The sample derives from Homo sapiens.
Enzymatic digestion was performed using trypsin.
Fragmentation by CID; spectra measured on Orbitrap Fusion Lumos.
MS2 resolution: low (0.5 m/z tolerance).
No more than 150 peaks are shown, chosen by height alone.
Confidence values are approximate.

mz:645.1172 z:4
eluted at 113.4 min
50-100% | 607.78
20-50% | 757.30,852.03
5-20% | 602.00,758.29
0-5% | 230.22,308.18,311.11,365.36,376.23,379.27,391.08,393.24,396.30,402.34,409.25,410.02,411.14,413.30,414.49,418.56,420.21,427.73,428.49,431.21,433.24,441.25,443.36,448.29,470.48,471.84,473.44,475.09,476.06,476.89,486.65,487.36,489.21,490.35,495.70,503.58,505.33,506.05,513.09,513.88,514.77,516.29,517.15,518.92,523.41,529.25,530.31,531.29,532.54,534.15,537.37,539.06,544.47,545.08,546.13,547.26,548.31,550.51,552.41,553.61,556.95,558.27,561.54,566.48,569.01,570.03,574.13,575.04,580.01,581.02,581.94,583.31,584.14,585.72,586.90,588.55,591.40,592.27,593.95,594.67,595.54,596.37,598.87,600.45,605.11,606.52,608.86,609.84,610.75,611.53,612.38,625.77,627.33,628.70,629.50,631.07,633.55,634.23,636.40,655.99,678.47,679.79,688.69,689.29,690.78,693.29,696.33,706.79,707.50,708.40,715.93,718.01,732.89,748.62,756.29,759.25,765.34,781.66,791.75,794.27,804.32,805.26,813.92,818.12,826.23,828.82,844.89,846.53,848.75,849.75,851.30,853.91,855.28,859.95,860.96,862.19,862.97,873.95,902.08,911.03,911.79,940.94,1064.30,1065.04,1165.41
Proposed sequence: (tmt)-EGDIIPPLTGAT(ph)PPLIGHLK(tmt) (probable, 90%)
Mods: a TMT 6/10/11-plex tag on the N-terminus, phosphorylation on T12 and a TMT 6/10/11-plex tag on K20 | Molecular formula: C110[13C]8H196N25[15N]2O34P | Matched intensity: 61% | Backbone bonds with an ion: 6 of 19 | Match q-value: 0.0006 | Protein: TP53-binding protein 1 (TP53BP1, Q12888) | Protein positions: 911-930 | Measured neutral mass: 2576.440 Da
Fragment assignments: 505.33 -> y12+++ | 531.29 -> b3 | 552.41 -> y8++ | 583.31 -> b9++ | 602.00 -> y15-H2O+++ | 607.78 -> y15+++ | 627.33 -> b4-NH3 | 706.79 -> y11++ | 757.30 -> b5 or y12++ | 862.97 -> y14++ | 911.03 -> y15++